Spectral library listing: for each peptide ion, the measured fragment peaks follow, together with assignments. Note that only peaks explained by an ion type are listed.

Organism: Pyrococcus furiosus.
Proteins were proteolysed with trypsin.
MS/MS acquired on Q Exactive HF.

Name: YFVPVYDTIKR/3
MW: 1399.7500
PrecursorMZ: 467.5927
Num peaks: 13
120.081 603 immonium F
136.076 999 immonium Y
169.134 610 int(VP-28)
175.119 453 y1
197.129 373 int(VP)
283.145 566 a2
311.140 219 b2
447.759 83 y7^2
496.288 60 y8^2
517.345 108 y4
632.369 70 y5
795.434 420 y6
991.552 57 y8
Chance of being right: 99%

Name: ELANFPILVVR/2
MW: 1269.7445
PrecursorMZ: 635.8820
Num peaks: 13
120.082 207 immonium F
175.120 241 y1
186.089 208 int(AN)
215.140 600 a2
243.135 207 b2
274.188 50 y2
348.742 60 y6^2
373.259 46 y3
486.336 74 y4
696.479 999 y6
843.541 116 y7
957.583 126 y8
1028.630 240 y9
Chance of being right: 99%